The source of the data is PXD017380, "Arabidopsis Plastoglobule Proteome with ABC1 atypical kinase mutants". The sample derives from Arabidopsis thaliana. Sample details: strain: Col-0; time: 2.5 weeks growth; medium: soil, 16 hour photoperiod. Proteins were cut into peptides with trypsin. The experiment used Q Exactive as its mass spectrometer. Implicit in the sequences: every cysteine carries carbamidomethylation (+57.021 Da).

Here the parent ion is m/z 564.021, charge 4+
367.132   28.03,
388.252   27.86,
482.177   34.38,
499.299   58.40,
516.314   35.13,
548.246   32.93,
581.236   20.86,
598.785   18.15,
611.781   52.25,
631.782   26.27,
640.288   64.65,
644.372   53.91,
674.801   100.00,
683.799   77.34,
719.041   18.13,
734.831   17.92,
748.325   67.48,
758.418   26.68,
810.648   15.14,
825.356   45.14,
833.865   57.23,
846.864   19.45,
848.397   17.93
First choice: DNHDVGDDRVVGSENGAQLQK (near certain)
Theoretical neutral mass: 2252.0418 Da
Matched intensity: 75%
Cleavages seen: 10 of 20
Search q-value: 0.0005
Observed mass: 2252.055 Da
Stretches of unproven order: D1-H3, D4-V5, G6-V11, L19-K21
Peaks accounted for:
388.252 y3 +LQK
516.314 y4 +Q
644.372 y6 +GA
758.418 y7 +N
367.132 b3 +DNH
581.236 b5 +DV
611.781 b11^2+
640.288 b12^2+ +G
683.799 b13^2+ +S
748.325 b14^2+ +E
833.865 b16^2+ +NG
631.782 b12-NH3^2+
674.801 b13-H2O^2+
825.356 b16-NH3^2+